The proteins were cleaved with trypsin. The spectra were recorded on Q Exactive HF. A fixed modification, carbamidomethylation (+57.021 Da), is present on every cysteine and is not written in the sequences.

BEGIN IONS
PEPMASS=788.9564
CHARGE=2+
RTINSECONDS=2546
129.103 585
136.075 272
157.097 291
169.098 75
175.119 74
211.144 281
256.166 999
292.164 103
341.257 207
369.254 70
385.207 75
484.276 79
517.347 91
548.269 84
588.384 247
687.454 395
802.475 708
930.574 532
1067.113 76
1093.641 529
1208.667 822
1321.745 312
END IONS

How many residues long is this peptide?
Peptide length = 14 residues.

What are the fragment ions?
y4+	517.347
y5+	588.384
y6+	687.454
y7+	802.475
y8+	930.574
y9+	1093.641
y10+	1208.667
y11+	1321.745
b2+	157.097
b3+	256.166
b4+	369.254
b5+	484.276
a2+	129.103
a4+	341.257
internal YK	292.164
internal GVID	385.207
imm. Y	136.075

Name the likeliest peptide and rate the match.
VGVIDYKDVATLRK
P(correct): 0.99

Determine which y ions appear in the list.
y4, y5, y6, y7, y8, y9, y10 and y11.

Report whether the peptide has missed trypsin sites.
2, C-terminal to K7 and R13.

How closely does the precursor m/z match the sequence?
The calculated m/z comes out at 788.9565, for an error of -0.1 ppm.

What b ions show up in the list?
b2, b3, b4 and b5.